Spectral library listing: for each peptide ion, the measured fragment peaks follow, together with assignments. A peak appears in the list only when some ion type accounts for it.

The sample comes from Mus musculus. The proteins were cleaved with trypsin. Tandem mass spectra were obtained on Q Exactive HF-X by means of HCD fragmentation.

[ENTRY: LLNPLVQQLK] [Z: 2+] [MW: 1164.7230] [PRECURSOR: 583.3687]
       m/z     height        Ion
   129.102        100     y1-H2O
    86.097         89    imm L/I
   199.180         80         a2
    84.081         59  imm K-NH3
   825.519         58         y7
   227.175         54         b2
   413.265         27       y7²⁺
   615.383         25         y5
   939.560         20         y8
   516.315         17         y4
   341.216         14         b3
   228.134         14 LN internal
   147.113         13         y1
   325.187         11 LNP internal
    87.056         11      imm N
    84.045         10  imm Q-NH3
   388.255         10         y3
   211.145          9 PL internal
   728.463          9         y6
   130.086          9     y1-NH3
   566.326          8 PLVQQ internal
   101.072          7      imm Q
   212.104          6 NP internal
   499.289          6     y4-NH3
Certainty: 0.99